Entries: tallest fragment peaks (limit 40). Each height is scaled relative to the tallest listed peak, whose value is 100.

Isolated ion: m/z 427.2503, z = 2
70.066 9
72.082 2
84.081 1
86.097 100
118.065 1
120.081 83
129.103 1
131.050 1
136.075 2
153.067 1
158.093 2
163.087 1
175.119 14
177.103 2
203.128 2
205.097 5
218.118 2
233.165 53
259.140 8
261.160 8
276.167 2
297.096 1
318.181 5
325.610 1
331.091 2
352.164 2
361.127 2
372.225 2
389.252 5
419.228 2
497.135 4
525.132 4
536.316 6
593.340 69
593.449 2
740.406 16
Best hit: LFGFITR
Match probability: 0.99
Formula: C42H64N10O9
Error: +0.3 ppm
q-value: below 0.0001
Protein: DCC-interacting protein 13-alpha (DPMN_121040, A0A9D4JP55)
Location: 578-584
Observed mass: 852.486 Da
Peak assignments: 86.097 Imm-L/I, 120.081 Imm-F, 158.093 y1-NH3+, 175.119 y1+, 177.103 internal-FG-CO, 205.097 internal-FG, 233.165 a2+, 259.140 y2-NH3+, 261.160 b2+, 276.167 y2+, 318.181 b3+, 352.164 internal-FGF, 372.225 y3-NH3+, 389.252 y3+, 419.228 internal-GFIT, 536.316 y4+, 593.340 y5+, 740.406 y6+

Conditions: Material from Dreissena polymorpha was analysed. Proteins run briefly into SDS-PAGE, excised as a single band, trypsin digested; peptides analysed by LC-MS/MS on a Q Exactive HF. Digested with trypsin.